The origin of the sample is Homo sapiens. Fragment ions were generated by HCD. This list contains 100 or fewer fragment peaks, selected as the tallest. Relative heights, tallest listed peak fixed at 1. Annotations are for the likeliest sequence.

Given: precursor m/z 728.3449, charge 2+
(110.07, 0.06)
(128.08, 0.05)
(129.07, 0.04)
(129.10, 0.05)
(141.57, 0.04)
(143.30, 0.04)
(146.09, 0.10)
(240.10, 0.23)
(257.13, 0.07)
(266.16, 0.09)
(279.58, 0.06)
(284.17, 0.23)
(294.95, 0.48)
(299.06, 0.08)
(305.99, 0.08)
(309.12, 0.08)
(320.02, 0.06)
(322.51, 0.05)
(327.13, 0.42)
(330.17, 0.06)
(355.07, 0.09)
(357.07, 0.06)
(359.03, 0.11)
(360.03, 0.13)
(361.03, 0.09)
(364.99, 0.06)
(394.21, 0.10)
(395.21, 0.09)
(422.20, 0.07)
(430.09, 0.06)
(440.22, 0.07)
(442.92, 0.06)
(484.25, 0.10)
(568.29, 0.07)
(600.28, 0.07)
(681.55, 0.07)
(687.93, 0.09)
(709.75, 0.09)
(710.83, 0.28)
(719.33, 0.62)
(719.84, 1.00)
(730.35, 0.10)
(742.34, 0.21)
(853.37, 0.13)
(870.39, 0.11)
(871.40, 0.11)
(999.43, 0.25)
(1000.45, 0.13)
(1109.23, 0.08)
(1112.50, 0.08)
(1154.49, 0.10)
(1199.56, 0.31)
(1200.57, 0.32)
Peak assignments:
| m/z | ion |
|---|---|
| 110.07 | immonium H |
| 129.10 | y1-H2O |
| 240.10 | b2-NH3 |
| 257.13 | b2 |
| 266.16 | y2-H2O |
| 284.17 | y2 |
| 327.13 | b3-NH3 |
| 395.21 | y3-H2O |
| 440.22 | b4-NH3 |
| 484.25 | y4 |
| 600.28 | y10++ |
| 719.33 | p-H2O++ |
| 719.84 | p-NH3++ |
| 742.34 | y6 |
| 853.37 | y7-NH3 |
| 870.39 | y7 |
| 871.40 | y7 isotope |
| 999.43 | y8 |
| 1154.49 | b10-H2O |
| 1199.56 | y10 |
| 1200.57 | y10 isotope |
Candidates, best first:
#1 QQSLEQEEAEHK 99%
Mods: none | Protein match: Rho-associated protein kinase 2 (ROCK2, O75116) | Location: 698-709 | Neutral mass: 1454.675 Da | Residues the ladder does not order: S3-L4, A9-E10, H11-K12